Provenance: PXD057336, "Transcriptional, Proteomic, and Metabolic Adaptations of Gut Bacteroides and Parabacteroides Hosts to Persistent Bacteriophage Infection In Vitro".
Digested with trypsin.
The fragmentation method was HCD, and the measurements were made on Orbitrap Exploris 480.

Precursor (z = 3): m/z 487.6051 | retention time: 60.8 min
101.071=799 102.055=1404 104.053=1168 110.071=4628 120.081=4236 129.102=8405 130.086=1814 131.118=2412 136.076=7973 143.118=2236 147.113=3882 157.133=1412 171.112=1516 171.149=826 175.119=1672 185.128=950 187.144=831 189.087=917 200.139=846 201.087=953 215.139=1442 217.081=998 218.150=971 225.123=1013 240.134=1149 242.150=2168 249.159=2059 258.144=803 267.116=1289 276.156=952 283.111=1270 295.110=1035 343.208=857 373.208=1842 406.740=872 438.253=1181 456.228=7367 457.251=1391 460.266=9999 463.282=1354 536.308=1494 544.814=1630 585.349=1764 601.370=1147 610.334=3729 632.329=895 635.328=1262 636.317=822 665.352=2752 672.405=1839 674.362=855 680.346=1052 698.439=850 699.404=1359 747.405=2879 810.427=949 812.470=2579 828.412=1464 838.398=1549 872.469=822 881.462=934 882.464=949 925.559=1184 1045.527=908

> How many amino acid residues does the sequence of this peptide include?
The peptide is 12 residues long.

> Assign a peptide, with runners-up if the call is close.
LQMYINLKNPAR
How sure: 99%

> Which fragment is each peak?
{"Imm-Q": 101.071, "Imm-M": 104.053, "Imm-Y": 136.076, "y1": 175.119, "b2-NH3": 225.123, "b2": 242.150, "y3": 343.208, "y7 2+": 406.740, "y4": 457.251, "y8 2+": 463.282, "y9 2+": 544.814, "y5": 585.349, "y10 2+": 610.334, "y11 2+": 674.362, "y7": 812.470, "y8": 925.559}